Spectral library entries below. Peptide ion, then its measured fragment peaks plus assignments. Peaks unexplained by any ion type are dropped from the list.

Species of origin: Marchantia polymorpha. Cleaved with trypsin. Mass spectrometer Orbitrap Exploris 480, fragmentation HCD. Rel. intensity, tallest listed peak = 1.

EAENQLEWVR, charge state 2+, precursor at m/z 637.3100
159.091  0.086 = imm(W), 173.092  0.553 = a2, 175.119  0.714 = y1, 183.076  0.387 = b2-H2O
201.087  0.363 = b2, 215.139  0.079 = int(LE-CO), 226.082  0.270 = int(EN-H2O), 243.109  0.145 = int(NQ)
243.133  0.127 = int(LE), 244.092  0.151 = int(EN), 274.187  0.294 = y2, 312.118  0.183 = b3-H2O
330.129  0.080 = b3, 426.160  0.151 = b4-H2O, 443.188  0.071 = int(AENQ), 460.266  0.840 = y3
554.219  0.206 = b5-H2O, 571.296  0.140 = y4-H2O, 589.308  1.000 = y4, 667.304  0.070 = b6-H2O
702.392  0.993 = y5, 813.427  0.224 = y6-NH3, 830.450  0.439 = y6, 927.468  0.143 = y7-NH3
944.493  0.721 = y7, 1056.513  0.125 = y8-NH3, 1073.533  0.404 = y8
Reliability: 0.99

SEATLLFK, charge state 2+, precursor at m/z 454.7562
120.080  0.065 = imm(F), 129.102  0.146 = y1-H2O, 130.086  0.085 = y1-NH3, 145.097  0.016 = int(AT-CO)
147.112  0.211 = y1, 155.081  0.026 = int(AT-H2O), 173.092  0.060 = int(AT), 187.144  0.050 = int(TL-CO)
189.087  1.000 = a2, 199.071  0.019 = b2-H2O, 199.180  0.020 = int(LL-CO), 215.138  0.063 = int(TL)
217.081  0.519 = b2, 227.174  0.038 = int(LL), 233.164  0.038 = int(LF-CO), 261.159  0.027 = int(LF)
268.165  0.330 = int(ATL-H2O), 270.108  0.018 = b3-H2O, 276.170  0.053 = y2-H2O, 286.175  0.149 = int(ATL)
288.118  0.047 = b3, 294.180  0.393 = y2, 310.212  0.014 = int(TLL-H2O), 328.222  0.055 = int(TLL)
371.155  0.025 = b4-H2O, 399.259  0.120 = int(ATLL), 407.264  0.206 = y3, 475.290  0.014 = int(TLLF)
484.240  0.015 = b5-H2O, 520.348  0.113 = y4, 621.396  0.152 = y5, 674.421  0.048 = y6-H2O
692.432  0.493 = y6, 803.465  0.045 = y7-H2O, 821.472  0.042 = y7
Reliability: 0.99

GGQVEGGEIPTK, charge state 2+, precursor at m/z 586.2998
129.102  0.049 = y1-H2O, 130.086  0.033 = y1-NH3, 147.113  0.111 = y1, 169.061  0.015 = int(EG-H2O)
171.112  0.036 = int(PT-CO), 186.087  0.079 = int(GQ), 187.071  0.051 = int(EG), 199.107  0.066 = int(PT)
200.139  0.029 = int(QV-CO), 201.123  0.024 = int(VE-CO), 211.108  0.017 = int(VE-H2O), 215.114  0.075 = a3
228.134  0.013 = int(QV), 229.118  0.032 = int(VE), 230.150  0.018 = y2-H2O, 243.108  0.560 = b3
244.092  0.071 = int(EGG), 248.160  0.098 = y2, 300.155  0.015 = int(GEI), 314.182  0.059 = a4
327.202  0.076 = y3-H2O, 342.177  0.064 = b4, 345.213  1.000 = y3, 357.175  0.031 = int(QVE)
373.134  0.074 = int(EGGE), 443.225  0.013 = a5, 454.193  0.018 = b5-NH3, 458.296  0.116 = y4
471.219  0.016 = b5, 520.274  0.044 = y10-H2O^2, 644.360  0.052 = y6, 696.295  0.011 = b8-H2O
701.381  0.343 = y7, 714.302  0.011 = b8, 812.414  0.081 = y8-H2O, 830.424  0.362 = y8
929.492  0.184 = y9
Reliability: 0.99

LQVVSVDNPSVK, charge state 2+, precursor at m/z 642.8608
129.102  0.055 = y1-H2O, 130.086  0.022 = y1-NH3, 147.113  0.037 = y1, 159.113  0.021 = int(VS-CO)
171.149  0.078 = int(VV-CO), 185.092  0.019 = int(PS), 187.107  0.027 = int(VS), 199.144  0.035 = int(VV)
200.139  0.035 = int(QV-CO), 212.102  0.018 = int(NP), 214.155  0.054 = a2, 225.123  0.191 = b2-NH3
228.134  0.034 = int(QV), 242.150  1.000 = b2, 246.181  0.024 = y2, 266.149  0.025 = int(PSV-H2O)
268.165  0.019 = int(VVS-H2O), 284.160  0.025 = int(PSV), 286.176  0.015 = int(VVS), 324.191  0.015 = b3-NH3
327.202  0.016 = int(QVV), 333.213  0.020 = y3, 341.218  0.249 = b3, 412.255  0.032 = y4-H2O
416.178  0.032 = int(SVDN), 430.266  0.291 = y4, 527.280  0.018 = y5-NH3, 544.308  0.165 = y5
577.313  0.044 = y11-H2O^2, 659.335  0.135 = y6, 758.404  0.101 = y7, 827.427  0.015 = y8-H2O
845.435  0.501 = y8, 944.503  0.428 = y9, 1025.565  0.024 = y10-H2O, 1043.572  0.445 = y10
1154.604  0.055 = y11-NH3
Reliability: 0.99

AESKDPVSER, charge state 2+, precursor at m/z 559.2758
173.092  0.219 = a2, 175.119  0.148 = y1, 198.124  0.043 = int(SK-H2O), 201.086  0.161 = b2
216.134  0.184 = int(SK), 331.160  0.068 = int(SKD), 391.192  0.049 = y3, 459.236  0.169 = y8^2
513.232  0.049 = b5-H2O, 514.753  0.086 = y9-H2O^2, 531.241  0.109 = b5, 550.273  0.038 = parent-H2O^2
587.313  1.000 = y5, 702.340  0.327 = y6, 830.434  0.078 = y7, 917.471  0.283 = y8
Reliability: 0.99